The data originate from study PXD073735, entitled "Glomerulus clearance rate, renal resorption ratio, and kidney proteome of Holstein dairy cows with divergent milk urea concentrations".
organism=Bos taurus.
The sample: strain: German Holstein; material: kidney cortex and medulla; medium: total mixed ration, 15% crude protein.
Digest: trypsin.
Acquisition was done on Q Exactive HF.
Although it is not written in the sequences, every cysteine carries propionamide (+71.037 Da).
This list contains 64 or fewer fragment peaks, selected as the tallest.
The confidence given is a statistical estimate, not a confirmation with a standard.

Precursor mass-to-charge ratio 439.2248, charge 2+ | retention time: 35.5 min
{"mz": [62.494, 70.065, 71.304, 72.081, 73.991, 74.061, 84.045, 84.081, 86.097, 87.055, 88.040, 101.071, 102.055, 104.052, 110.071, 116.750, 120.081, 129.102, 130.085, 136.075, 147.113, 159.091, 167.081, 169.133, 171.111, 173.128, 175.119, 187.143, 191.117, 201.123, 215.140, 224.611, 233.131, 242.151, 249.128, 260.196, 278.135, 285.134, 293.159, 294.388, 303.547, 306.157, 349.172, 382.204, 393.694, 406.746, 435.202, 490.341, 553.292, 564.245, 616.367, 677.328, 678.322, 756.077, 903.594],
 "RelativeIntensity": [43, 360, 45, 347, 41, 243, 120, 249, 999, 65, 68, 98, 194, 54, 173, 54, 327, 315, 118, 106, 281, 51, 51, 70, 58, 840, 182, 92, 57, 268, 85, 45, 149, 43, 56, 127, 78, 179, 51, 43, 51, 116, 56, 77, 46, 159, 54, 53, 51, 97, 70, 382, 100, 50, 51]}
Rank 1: TVLEEMR
Certainty: high, 99%
Modifications: none; Precursor error: -2.8 ppm; Explained intensity: 47%; Residues whose order the peaks leave open: T1-V2
Fragment ions: [(72.081, "imm V"), (74.061, "a1"), (84.045, "imm E-H2O"), (86.097, "imm L/I"), (102.055, "imm E"), (104.052, "imm M"), (173.128, "a2"), (175.119, "y1"), (201.123, "b2"), (306.157, "y2"), (435.202, "y3"), (564.245, "y4"), (677.328, "y5")]